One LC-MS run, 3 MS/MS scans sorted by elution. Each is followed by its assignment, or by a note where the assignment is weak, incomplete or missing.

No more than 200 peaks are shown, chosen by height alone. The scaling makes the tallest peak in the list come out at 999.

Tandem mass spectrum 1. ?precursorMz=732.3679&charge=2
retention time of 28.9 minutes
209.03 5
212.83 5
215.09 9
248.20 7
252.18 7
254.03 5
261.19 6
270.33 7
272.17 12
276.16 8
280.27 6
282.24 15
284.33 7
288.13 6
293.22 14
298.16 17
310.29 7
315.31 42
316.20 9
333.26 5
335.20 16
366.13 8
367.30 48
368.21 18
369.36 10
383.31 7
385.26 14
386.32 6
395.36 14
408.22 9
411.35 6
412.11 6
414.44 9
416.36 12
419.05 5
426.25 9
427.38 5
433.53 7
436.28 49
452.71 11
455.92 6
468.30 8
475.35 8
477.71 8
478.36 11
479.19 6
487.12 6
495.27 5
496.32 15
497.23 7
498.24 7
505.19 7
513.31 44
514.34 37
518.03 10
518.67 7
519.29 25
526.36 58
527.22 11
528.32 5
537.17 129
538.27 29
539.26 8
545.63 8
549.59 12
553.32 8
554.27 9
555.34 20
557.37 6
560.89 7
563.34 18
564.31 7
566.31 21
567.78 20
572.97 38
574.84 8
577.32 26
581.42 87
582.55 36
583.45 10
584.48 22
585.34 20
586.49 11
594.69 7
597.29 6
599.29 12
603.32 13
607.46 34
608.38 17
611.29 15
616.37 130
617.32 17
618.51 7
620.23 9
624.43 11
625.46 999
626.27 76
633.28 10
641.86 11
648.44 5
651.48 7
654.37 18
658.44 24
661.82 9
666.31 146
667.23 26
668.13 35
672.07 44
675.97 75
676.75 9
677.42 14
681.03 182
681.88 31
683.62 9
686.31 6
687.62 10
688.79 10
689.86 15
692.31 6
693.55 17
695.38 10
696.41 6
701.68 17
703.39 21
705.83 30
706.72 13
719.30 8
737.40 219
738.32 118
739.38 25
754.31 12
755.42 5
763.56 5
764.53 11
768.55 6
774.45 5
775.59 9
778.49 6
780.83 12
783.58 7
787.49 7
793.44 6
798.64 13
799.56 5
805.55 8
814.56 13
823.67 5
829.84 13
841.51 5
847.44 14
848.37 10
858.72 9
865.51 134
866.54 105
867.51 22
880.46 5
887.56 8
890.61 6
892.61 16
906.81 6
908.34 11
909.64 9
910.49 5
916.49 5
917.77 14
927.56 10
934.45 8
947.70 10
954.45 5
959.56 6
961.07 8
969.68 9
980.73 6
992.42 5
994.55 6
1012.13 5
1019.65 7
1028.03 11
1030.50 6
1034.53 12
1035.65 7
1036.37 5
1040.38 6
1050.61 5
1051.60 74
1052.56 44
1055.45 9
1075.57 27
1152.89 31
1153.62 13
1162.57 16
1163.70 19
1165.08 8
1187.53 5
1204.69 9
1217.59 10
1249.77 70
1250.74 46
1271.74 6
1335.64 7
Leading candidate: LTPTWKAETTC[Carbamidomethyl]R
Match probability: 99%
Next best: nothing close
Elemental formula: C63H102N18O20S
Monoisotopic mass: 1462.7238 Da
Share of listed intensity explained: 51%
Annotation:
m/z 436.28: y3
m/z 519.29: y4-18
m/z 526.36: y8^2
m/z 537.17: y4
m/z 538.27: y4 M+1
m/z 581.42: b5-18
m/z 582.55: b5-18 M+1
m/z 616.37: y10-18^2
m/z 625.46: y10^2
m/z 666.31: y5
m/z 667.23: y5 M+1
m/z 675.97: y11^2
m/z 737.40: y6
m/z 738.32: y6 M+1
m/z 865.51: y7
m/z 1051.60: y8
m/z 1052.56: y8 M+1
m/z 1249.77: y10
m/z 1250.74: y10 M+1

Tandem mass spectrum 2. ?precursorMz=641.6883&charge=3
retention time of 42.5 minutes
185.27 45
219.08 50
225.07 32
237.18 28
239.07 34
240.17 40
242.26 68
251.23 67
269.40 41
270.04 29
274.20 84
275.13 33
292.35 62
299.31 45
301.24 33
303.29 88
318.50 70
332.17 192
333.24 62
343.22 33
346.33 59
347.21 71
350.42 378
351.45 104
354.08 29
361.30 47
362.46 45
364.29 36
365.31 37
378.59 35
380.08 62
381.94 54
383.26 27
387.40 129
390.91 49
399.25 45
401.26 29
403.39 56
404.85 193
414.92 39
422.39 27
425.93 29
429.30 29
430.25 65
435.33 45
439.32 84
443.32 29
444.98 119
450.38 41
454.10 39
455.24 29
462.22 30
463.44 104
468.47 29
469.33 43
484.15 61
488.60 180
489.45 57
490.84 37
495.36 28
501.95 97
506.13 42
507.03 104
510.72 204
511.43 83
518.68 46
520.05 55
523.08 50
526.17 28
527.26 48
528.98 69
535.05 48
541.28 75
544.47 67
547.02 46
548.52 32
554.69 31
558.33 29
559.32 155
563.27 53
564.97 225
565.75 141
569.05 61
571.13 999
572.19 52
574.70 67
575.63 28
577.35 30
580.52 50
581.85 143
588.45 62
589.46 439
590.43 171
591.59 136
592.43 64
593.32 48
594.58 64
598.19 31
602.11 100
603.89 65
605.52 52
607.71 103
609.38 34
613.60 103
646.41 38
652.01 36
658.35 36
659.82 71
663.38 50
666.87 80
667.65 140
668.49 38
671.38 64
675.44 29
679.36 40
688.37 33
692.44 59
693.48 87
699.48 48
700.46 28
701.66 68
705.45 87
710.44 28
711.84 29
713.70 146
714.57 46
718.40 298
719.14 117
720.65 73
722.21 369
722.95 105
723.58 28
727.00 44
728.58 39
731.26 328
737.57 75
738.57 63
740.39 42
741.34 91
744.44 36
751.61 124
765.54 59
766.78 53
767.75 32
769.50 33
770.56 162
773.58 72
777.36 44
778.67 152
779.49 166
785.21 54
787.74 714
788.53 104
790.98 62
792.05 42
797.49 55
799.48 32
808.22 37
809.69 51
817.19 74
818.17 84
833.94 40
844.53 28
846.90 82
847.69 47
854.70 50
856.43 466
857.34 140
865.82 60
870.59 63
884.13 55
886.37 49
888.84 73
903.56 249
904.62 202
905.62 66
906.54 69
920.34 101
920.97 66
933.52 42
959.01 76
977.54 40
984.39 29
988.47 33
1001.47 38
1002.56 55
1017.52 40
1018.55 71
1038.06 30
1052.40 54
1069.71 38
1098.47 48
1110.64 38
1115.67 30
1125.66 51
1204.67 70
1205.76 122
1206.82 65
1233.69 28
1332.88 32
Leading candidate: LVHLQKWN[Deamidated]GQETTLVR
Match probability: 90%
Next best: nothing close
Elemental formula: C86H139N25O25
Monoisotopic mass: 1922.0374 Da
Share of listed intensity explained: 35%
Annotation:
m/z 274.20: y2
m/z 350.42: b3
m/z 351.45: b3 M+1
m/z 387.40: y3
m/z 463.44: b4
m/z 488.60: y4
m/z 489.45: y4 M+1
m/z 510.72: b8^2
m/z 571.13: y14^3
m/z 589.46: y5
m/z 590.43: y5 M+1
m/z 666.87: y11^2
m/z 718.40: y6 or b12^2
m/z 722.21: y12-18^2
m/z 731.26: y12^2
m/z 778.67: y13-18^2
m/z 787.74: y13^2
m/z 856.43: y14^2
m/z 903.56: y8
m/z 1018.55: y9
m/z 1204.67: y10
m/z 1205.76: b10
m/z 1206.82: b10 M+1

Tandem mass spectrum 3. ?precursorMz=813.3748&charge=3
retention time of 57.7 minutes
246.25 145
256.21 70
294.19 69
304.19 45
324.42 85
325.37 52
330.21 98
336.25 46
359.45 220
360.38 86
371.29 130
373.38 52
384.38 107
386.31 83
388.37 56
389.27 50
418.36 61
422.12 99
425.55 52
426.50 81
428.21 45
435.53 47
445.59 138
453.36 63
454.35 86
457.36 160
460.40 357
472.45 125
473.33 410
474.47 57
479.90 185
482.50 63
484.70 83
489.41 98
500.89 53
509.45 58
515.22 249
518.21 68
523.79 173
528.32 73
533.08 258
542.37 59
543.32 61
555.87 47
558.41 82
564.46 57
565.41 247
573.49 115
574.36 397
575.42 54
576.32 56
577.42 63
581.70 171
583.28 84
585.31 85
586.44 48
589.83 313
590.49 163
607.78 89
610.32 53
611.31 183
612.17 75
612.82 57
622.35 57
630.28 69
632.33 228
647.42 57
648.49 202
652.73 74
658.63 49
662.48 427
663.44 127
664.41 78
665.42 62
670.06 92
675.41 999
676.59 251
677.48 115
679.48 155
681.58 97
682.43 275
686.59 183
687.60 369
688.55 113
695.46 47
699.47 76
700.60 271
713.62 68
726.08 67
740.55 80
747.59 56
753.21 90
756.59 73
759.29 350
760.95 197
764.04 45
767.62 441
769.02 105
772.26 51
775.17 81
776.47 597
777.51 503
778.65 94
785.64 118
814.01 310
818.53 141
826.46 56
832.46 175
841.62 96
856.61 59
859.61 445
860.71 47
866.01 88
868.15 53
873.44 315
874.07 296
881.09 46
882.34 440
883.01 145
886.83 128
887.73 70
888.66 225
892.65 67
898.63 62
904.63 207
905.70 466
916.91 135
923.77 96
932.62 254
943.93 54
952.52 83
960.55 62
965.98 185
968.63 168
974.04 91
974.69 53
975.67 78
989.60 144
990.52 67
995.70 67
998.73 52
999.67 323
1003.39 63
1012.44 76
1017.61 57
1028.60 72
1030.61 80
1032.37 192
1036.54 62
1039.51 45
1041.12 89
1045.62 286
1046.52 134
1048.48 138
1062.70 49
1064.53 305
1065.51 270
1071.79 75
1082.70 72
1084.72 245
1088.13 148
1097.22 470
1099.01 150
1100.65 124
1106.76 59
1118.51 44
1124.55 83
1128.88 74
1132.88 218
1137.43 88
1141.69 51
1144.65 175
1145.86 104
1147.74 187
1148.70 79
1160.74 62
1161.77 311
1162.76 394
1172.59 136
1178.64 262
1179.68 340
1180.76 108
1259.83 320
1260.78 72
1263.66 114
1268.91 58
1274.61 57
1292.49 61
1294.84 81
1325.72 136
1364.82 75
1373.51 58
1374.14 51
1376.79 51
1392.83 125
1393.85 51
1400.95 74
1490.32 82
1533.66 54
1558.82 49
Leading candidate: RGM[Oxidation]GAWPSWTLNC[Carbamidomethyl]QNSDTLAR at M+1
Match probability: 30%
Next best: RGM[Oxidation]GAWPSWTLNC[Carbamidomethyl]QN[Deamidated]SDTLAR, 20%; RGM[Oxidation]GAWPSWTLNC[Carbamidomethyl]Q[Deamidated]NSDTLAR, 10%; RGM[Oxidation]GAWPSWTLN[Deamidated]C[Carbamidomethyl]QNSDTLAR, 10%; other, 30%
Annotation, assuming the first:
m/z 246.25: y2
m/z 359.45: y3
m/z 418.36: b4
m/z 460.40: y4
m/z 489.41: b5
m/z 558.41: y5-17
m/z 589.83: y10^2
m/z 662.48: y6
m/z 663.44: y6 M+1
m/z 675.41: b6
m/z 676.59: b6 M+1
m/z 687.60: b12^2
m/z 767.62: b13^2
m/z 776.47: y7
m/z 859.61: b8
m/z 860.71: b8 M+1
m/z 882.34: y15^2
m/z 888.66: b15^2
m/z 904.63: y8
m/z 989.60: b17^2
m/z 1028.60: b9-17
m/z 1045.62: b9
m/z 1046.52: b9 M+1
m/z 1064.53: y9
m/z 1178.64: y10
m/z 1259.83: b11
m/z 1260.78: b11 M+1
m/z 1392.83: y12
m/z 1393.85: y12 M+1

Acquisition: The sample was obtained from Sus scrofa domesticus. Enzyme: trypsin. The instrument was LTQ Orbitrap Velos, and the fragmentation method was CID. Fragment m/z values are accurate only to about 0.5.